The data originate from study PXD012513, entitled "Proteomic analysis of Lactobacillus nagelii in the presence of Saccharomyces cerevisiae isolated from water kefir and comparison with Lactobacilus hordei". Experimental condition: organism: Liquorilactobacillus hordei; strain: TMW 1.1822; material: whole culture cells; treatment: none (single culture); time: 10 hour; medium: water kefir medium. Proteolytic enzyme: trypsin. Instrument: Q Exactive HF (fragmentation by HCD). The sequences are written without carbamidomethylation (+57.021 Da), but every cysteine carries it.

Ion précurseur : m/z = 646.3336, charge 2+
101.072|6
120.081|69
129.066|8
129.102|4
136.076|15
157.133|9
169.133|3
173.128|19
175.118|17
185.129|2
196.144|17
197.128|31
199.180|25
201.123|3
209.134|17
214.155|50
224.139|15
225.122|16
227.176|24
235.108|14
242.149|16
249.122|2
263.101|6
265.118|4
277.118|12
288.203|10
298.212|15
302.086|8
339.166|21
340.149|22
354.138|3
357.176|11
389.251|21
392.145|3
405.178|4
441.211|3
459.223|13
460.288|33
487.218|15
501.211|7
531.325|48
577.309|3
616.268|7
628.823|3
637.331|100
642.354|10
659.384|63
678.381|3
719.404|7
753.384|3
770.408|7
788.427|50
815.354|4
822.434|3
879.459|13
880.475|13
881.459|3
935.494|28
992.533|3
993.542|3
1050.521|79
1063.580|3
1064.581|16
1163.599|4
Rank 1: QLDFEQAATLR
Reliability: secure
Chemical formula: C56H90N16O19 | Cleavages seen: 10 of 10 | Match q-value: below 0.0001 | From protein: UvrABC system protein B (uvrB, A0A3Q8CJX6) | Taxon: Liquorilactobacillus hordei
Peak identities:
- y1+, 175.118
- y2+, 288.203
- y3+, 389.251
- y4+, 460.288
- y5+, 531.325
- y6+, 659.384
- y7+, 788.427
- y8+, 935.494
- y9+, 1050.521
- y10+, 1163.599
- b2+, 242.149
- b3+, 357.176
- y6-NH3+, 642.354
- y7-H2O+, 770.408
- b2-H2O+, 224.139
- b2-NH3+, 225.122
- b3-H2O+, 339.166
- b3-NH3+, 340.149
- b4-NH3+, 487.218
- b7-NH3+, 815.354
- a1+, 101.072
- a2+, 214.155
- prec-H2O++, 637.331
- int(DF-CO), 235.108
- int(FE-CO), 249.122
- int(DF), 263.101
- int(FE), 277.118
- int(DFE), 392.145
- int(FEQ), 405.178
- immonium F, 120.081
Probably co-isolated: LIALGGSPYATVK, charge 2, m/z 645.38; its peaks: b2+ 227.176, b3+ 298.212, y6+ 678.381, y8+ 822.434, y9+ 879.459, y11+ 1063.580